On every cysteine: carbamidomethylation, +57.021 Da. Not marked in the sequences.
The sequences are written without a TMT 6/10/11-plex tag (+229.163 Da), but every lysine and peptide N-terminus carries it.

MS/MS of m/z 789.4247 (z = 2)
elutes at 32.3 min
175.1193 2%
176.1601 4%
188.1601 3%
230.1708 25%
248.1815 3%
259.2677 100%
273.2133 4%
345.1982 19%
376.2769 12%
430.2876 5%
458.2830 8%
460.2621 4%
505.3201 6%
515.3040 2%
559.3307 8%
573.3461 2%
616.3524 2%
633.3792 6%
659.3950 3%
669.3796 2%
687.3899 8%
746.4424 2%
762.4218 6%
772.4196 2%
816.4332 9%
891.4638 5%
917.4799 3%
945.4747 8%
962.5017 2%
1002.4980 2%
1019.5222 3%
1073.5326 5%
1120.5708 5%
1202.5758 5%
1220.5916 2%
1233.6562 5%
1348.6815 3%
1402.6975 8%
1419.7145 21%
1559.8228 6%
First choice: DLTQEEQEK (confidence 99%)
Modified residues: only the fixed ones
Chemical formula: C61[13C]8H114N14[15N]2O25
Precursor mass error: -0.1 ppm
Explained intensity: 49%
Cleavages seen: 8 of 8
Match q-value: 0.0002
Observed mass: 1576.835 Da
Residues the ladder does not order: none
Matched peaks: intact tag 230.17, b(1) 345.20, y(1) 376.28, b(5) 816.43, b(2) 458.28, b(3) 559.33, b(6) 945.47, b(4) 687.39, y(4) 762.42, y(2) 505.32, y(3) 633.38, y(7) 1120.57, y(5) 891.46, a(2) 430.29, b(7) 1073.53, b(8) 1202.58, y(8) 1233.66, y(6) 1019.52, a(6) 917.48, a(4) 659.40, b(4)-H2O 669.38, y(6)-NH3 1002.50, y(3)-NH3 616.35

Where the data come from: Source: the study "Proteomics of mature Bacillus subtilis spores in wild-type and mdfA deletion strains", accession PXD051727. The sample was obtained from Bacillus subtilis PY79. Sample conditions: strain: PY79; material: mature spores; extract: high pH reversed-phase peptide fraction; fraction: 1. The proteins had been digested by trypsin. Acquisition instrument: Orbitrap Fusion.